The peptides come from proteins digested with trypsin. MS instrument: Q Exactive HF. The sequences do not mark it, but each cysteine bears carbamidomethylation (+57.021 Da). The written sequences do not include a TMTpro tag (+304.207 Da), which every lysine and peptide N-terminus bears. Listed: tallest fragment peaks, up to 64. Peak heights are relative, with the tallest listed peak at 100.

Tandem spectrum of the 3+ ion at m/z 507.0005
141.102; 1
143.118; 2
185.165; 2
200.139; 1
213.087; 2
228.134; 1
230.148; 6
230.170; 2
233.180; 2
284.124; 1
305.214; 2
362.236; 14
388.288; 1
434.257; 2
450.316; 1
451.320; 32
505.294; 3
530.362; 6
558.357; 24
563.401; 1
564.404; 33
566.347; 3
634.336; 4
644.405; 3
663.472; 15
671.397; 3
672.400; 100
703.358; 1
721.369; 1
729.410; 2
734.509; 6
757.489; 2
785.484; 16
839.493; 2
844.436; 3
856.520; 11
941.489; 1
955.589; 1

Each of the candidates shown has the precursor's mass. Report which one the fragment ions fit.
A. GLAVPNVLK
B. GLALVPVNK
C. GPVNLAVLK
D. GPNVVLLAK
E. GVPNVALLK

Candidate C, GPVNLAVLK. Match counts for b and y ions: 6 for A, 2 for B, 10 for C, 3 for D and 6 for E.

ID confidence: 0.99
Labelled peaks: 200.139 -> int. NL-CO | 228.134 -> int. NL | 305.214 -> tag ion | 362.236 -> b_1 | 451.320 -> y_1 | 530.362 -> a_3 | 558.357 -> b_3 | 564.404 -> y_2 | 644.405 -> a_4 | 663.472 -> y_3 | 672.400 -> b_4 | 734.509 -> y_4 | 757.489 -> a_5 | 785.484 -> b_5 | 839.493 -> b_6-NH3 | 856.520 -> b_6 | 955.589 -> b_7